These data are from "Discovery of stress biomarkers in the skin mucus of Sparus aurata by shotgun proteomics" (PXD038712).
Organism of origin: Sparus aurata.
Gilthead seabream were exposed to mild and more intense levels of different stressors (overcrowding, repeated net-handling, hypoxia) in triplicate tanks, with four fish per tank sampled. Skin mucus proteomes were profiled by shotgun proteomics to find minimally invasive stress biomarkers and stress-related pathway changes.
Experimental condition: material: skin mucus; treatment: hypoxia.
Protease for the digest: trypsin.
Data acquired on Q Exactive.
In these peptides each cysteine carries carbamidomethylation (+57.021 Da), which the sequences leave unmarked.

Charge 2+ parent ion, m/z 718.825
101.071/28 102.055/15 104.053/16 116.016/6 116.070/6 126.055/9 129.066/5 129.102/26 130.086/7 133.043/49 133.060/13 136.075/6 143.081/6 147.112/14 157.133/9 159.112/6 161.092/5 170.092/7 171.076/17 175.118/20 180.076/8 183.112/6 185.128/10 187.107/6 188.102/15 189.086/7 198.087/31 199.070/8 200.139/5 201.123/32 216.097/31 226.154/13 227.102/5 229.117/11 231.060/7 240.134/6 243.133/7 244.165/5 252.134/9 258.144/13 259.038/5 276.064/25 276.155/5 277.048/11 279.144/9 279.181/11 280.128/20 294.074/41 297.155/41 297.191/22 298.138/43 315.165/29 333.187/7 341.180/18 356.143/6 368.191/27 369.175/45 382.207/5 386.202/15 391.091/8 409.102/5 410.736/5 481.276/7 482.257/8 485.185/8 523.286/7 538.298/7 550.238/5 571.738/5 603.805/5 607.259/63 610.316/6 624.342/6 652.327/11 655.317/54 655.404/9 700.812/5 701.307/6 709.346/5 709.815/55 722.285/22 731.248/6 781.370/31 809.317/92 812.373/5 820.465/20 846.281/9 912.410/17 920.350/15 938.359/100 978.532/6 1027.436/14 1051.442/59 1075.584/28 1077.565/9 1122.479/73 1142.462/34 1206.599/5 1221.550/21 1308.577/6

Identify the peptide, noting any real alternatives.
* QSVALESDGGCGTR: 0.99

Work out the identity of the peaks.
101.071 a1, 102.055 E immonium, 133.043 C(cam) immonium, 157.133 internal AL-CO, 159.112 internal SV-CO, 175.118 y1, 185.128 internal AL, 187.107 internal SV, 188.102 a2, 198.087 b2-H2O, 199.070 b2-NH3, 216.097 b2, 240.134 internal SVA-H2O, 243.133 internal LE, 258.144 internal SVA, 297.155 b3-H2O, 298.138 b3-NH3, 315.165 b3, 333.187 y3, 368.191 b4-H2O, 369.175 b4-NH3, 386.202 b4, 481.276 b5-H2O, 482.257 b5-NH3, 550.238 y5, 607.259 y6, 610.316 b6-H2O, 709.815 parent-H2O^2, 722.285 y7, 809.317 y8, 812.373 b8-H2O, 920.350 y9-H2O, 938.359 y9, 1051.442 y10, 1122.479 y11, 1221.550 y12, 1308.577 y13

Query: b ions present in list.
b2, b3 and b4.